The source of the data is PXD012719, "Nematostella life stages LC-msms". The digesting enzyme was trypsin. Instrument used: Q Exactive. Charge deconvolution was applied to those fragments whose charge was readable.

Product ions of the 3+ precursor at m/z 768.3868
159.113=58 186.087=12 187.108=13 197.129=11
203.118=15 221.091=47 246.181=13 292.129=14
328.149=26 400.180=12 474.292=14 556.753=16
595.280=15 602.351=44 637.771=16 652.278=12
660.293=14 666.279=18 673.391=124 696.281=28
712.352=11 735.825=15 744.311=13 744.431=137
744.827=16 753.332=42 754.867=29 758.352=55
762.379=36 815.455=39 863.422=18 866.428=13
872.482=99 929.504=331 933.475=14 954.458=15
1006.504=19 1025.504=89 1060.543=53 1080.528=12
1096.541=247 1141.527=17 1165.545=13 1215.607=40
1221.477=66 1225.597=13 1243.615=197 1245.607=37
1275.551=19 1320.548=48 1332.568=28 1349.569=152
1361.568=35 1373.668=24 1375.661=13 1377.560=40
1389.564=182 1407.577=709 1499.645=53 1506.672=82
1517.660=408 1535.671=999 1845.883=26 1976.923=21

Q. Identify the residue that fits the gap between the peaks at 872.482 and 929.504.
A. It works out to 57.022, which fits glycine (G) (residue mass 57.021).

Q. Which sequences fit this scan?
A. YGASELHPVAAFMGGAAAQEVVK
Estimated probability: 0.99
Runners-up: nothing close

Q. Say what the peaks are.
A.
186.087	int. GGA
221.091	b2
246.181	y2
292.129	b3
400.180	int. AAQE
474.292	y4
602.351	y5
673.391	y6
744.431	y7
758.352	b7
762.379	parent-H2O^3+
815.455	y8
872.482	y9
929.504	y10
954.458	b9
1025.504	b10
1060.543	y11
1096.541	b11
1215.607	a12
1225.597	b12-H2O
1243.615	b12

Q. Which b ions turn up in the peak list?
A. b2, b3, b7, b9, b10, b11 and b12.

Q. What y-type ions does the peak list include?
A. y2, y4, y5, y6, y7, y8, y9, y10 and y11.

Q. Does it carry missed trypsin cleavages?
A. Missed cleavages: none.